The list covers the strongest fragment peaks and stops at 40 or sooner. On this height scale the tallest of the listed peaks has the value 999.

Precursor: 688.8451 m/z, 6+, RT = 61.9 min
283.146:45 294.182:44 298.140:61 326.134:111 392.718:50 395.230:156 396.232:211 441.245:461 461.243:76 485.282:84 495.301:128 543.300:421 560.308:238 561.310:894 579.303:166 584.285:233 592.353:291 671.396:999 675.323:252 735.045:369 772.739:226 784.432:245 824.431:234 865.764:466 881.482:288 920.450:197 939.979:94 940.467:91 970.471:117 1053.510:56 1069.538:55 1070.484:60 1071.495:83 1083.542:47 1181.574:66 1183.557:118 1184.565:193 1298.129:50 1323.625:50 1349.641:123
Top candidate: EAYHLPLPMAAEPLPSSSVSGEEARLPHREEAEIAESK 0.60
Measured neutral mass: 4127.027 Da
Fragment matches:
283.146 45 n/a
294.182 44 n/a
298.140 61 n/a
326.134 111 n/a
392.718 50 n/a
395.230 156 n/a
396.232 211 n/a
441.245 461 n/a
461.243 76 b8++
485.282 84 n/a
495.301 128 n/a
543.300 421 n/a
560.308 238 n/a
561.310 894 n/a
579.303 166 y15+++
584.285 233 n/a
592.353 291 n/a
671.396 999 n/a
675.323 252 n/a
735.045 369 n/a
772.739 226 n/a
784.432 245 n/a
824.431 234 b7+
865.764 466 y24+++
881.482 288 n/a
920.450 197 n/a
939.979 94 n/a
940.467 91 n/a
970.471 117 n/a
1053.510 56 n/a
1069.538 55 y19++
1070.484 60 n/a
1071.495 83 n/a
1083.542 47 n/a
1181.574 66 n/a
1183.557 118 n/a
1184.565 193 n/a
1298.129 50 y24++
1323.625 50 b12+
1349.641 123 n/a

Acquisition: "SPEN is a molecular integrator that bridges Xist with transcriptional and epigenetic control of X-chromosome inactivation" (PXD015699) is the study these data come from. Derived from Mus musculus. The sample: material: nuclear extract; extract: GFP-trap immunoprecipitate. Proteolytic enzyme: trypsin. Acquired on Q Exactive HF-X with HCD.